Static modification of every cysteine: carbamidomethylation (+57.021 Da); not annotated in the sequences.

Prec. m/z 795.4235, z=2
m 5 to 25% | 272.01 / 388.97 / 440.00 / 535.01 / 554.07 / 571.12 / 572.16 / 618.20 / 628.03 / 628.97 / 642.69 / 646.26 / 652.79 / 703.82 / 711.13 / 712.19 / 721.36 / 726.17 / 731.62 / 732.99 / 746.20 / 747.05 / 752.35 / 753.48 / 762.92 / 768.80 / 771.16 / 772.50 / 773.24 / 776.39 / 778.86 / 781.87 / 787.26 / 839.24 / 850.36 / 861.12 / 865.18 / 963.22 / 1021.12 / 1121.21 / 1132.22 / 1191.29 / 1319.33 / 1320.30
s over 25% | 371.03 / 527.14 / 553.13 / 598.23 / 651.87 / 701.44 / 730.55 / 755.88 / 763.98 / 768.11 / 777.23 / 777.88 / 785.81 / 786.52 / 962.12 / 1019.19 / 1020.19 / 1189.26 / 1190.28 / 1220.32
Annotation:
y3: 388.97
y6: 746.20
y7: 861.12
y8: 962.12
y9: 1019.19
y10: 1132.22
y11: 1189.26
y12++: 651.87
b6: 571.12
b7: 628.03
b5-H2O: 440.00
b6-H2O: 553.13
b8-H2O: 711.13
prec-H2O++: 786.52
b6-H2O iso1: 554.07
y8 iso1: 963.22
y9 iso1: 1020.19
y11 iso1: 1190.28
Proposed sequence: TSVLGLGTDEDLLTR
Match probability: 0.99
Calculated mass: 1588.8308 Da
Mass error: +1.0 ppm
Bonds covered: 8 of 14
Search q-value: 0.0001
Neutral mass: 1588.832 Da
Stretches of unproven order: T1-V3, E10-L12, L13-R15

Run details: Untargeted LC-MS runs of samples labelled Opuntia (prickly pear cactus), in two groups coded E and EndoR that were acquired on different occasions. Cleaved with trypsin. Fragmentation mode: CID. Fragment masses are of low resolution, good to about 0.5 m/z.